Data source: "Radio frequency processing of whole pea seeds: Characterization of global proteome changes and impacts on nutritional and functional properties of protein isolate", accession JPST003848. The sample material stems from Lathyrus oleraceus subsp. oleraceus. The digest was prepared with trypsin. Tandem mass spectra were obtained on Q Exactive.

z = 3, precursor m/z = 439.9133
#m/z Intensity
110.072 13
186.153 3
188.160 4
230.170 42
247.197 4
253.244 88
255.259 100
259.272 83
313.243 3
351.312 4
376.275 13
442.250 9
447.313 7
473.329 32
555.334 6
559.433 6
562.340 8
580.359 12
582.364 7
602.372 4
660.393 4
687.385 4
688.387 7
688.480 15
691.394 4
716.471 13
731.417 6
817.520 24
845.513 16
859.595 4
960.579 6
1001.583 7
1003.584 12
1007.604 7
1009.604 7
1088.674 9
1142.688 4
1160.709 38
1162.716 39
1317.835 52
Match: (+229.16)-M(+15.99)ELHDAK(+229.16)
ID confidence: fairly confident
Modifications: a TMT 6/10/11-plex tag on the N-terminus, oxidation on M1 and a TMT 6/10/11-plex tag on K7
Elemental formula: C51[13C]8H98N12[15N]2O17S
Precursor error: +1.3 ppm
Explained intensity: 13%
From protein: Seed maturation protein (KIW84_042425, A0A9D5ASK2)
Measured neutral mass: 1316.718 Da
Order not fixed by the main ion series: M1-H4
Peak annotations: 376.28 [y1+ +K(+229.16)]; 447.31 [y2+ +A]; 562.34 [y3+ +D]; 442.25 [b2-CH4SO+]; 555.33 [b3-CH4SO+]; 110.07 [imm(H)]; 230.17 [cleaved tag]